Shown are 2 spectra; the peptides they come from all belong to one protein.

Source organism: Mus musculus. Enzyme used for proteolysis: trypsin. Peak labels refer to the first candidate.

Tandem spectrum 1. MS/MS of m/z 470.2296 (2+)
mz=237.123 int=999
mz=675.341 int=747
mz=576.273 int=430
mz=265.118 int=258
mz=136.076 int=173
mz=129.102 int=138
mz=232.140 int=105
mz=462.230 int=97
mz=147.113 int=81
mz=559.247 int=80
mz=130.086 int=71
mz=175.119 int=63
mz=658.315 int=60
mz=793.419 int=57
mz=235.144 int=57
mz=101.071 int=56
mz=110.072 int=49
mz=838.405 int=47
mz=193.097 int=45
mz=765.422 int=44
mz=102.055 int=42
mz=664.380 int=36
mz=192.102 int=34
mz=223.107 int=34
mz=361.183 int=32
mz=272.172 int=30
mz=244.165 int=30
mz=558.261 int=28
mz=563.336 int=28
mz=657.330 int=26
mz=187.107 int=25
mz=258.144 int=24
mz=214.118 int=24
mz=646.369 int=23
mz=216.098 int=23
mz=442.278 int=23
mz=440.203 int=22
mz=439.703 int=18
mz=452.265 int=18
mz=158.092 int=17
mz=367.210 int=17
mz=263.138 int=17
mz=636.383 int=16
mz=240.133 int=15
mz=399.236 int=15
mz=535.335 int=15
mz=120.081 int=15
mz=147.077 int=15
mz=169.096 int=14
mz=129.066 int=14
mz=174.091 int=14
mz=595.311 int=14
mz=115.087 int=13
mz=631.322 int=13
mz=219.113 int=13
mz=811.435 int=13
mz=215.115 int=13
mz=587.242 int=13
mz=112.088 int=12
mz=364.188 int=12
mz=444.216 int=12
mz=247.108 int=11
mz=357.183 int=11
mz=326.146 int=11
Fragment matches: 237.123: a2; 675.341: y6; 576.273: y5; 265.118: b2; 136.076: imm Y; 232.140: y2; 462.230: y4; 559.247: y5-NH3; 175.119: y1; 658.315: y6-NH3; 235.144: int(YV-CO); 838.405: y7; 102.055: imm E; 223.107: y4-NH3^2; 361.183: y3; 558.261: y5-H2O; 657.330: y6-H2O; 214.118: int(VN); 216.098: int(NT); 158.092: y1-NH3; 263.138: int(YV); 215.115: y2-NH3; 112.088: imm R-NH3; 364.188: b3; 444.216: y4-H2O; 247.108: b2-H2O
Putative IDs:
1. TYVNTEGR - confident, 99%

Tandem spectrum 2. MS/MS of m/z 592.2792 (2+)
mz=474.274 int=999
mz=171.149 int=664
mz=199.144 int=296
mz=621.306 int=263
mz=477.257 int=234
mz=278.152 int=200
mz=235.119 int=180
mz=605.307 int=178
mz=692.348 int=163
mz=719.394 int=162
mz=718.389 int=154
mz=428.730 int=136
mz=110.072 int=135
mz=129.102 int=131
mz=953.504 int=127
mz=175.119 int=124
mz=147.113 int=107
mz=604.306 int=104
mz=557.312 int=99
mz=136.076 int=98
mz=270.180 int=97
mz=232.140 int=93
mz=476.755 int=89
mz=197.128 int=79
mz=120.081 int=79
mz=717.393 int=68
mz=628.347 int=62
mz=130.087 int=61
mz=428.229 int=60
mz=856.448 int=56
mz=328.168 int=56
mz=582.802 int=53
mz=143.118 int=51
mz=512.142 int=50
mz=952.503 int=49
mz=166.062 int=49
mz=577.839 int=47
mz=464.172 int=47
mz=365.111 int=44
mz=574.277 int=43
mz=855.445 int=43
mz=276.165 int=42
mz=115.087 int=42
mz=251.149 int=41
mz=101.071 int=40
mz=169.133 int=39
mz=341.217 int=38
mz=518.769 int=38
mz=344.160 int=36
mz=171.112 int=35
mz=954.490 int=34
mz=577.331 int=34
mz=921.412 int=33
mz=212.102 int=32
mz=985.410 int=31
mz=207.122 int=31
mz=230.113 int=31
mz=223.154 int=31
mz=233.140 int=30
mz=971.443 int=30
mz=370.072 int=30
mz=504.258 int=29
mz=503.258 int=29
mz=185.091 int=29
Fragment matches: 474.274: y4; 171.149: a2; 199.144: b2; 621.306: y5; 278.152: y2; 692.348: y6; 129.102: y1-H2O; 147.113: y1; 557.312: y5-CH4SO; 270.180: b3; 197.128: int(PV); 628.347: y6-CH4SO; 130.087: y1-NH3; 328.168: int(PVM); 143.118: int(VA-CO); 365.111: int(AAC[Trioxidation]A); 169.133: int(PV-CO); 341.217: b4; 171.112: int(VA); 921.412: y9-CH4SO; 985.410: y9; 370.072: int(C[Trioxidation]AM[Oxidation])
Putative IDs:
1. VVAAC[Trioxidation]AM[Oxidation]PVMK - fairly confident, 90%

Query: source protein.
NADH-ubiquinone oxidoreductase 75 kDa subunit, mitochondrial (Ndufs1, Q91VD9).

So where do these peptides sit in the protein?
VVAACAMPVMK (88-98), TYVNTEGR (595-602).

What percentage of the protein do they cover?
Coverage 3% (19/727 residues).